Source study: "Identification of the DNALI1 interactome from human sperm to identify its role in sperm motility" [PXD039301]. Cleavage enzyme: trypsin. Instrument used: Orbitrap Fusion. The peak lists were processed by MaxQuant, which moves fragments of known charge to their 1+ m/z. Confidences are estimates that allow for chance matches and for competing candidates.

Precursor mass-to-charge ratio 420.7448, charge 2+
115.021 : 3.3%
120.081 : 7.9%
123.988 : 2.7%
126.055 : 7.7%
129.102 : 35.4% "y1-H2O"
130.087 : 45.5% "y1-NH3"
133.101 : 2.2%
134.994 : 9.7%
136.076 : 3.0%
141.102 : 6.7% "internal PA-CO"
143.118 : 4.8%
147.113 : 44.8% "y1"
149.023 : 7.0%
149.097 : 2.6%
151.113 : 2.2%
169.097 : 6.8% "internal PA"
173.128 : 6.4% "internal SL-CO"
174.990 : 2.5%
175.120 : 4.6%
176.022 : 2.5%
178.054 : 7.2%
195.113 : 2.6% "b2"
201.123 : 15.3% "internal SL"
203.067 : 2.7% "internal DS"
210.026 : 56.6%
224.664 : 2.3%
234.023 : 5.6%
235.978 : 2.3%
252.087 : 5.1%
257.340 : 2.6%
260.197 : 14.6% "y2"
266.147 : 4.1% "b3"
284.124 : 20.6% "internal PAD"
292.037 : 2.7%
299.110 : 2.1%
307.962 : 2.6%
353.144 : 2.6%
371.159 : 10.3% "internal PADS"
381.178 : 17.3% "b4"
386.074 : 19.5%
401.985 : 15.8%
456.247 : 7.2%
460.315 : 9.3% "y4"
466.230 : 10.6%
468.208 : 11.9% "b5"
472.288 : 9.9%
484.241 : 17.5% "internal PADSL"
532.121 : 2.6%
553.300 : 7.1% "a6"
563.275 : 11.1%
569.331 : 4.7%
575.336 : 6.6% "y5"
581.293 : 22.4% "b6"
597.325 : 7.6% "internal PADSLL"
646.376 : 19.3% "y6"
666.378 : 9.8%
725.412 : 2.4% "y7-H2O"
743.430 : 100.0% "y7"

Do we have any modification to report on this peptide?
No reportable modification.

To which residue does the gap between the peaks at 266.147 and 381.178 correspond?
gap=115.031; residue=aspartate (D); residue mass=115.027

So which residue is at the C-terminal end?
It is lysine (K).

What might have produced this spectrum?
PPADSLLK
Match confidence: high, 99%

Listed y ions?
y1, y2, y4, y5, y6 and y7.

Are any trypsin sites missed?
Count: 0.

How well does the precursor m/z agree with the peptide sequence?
The calculated m/z comes out at 420.7449, for an error of -0.3 ppm.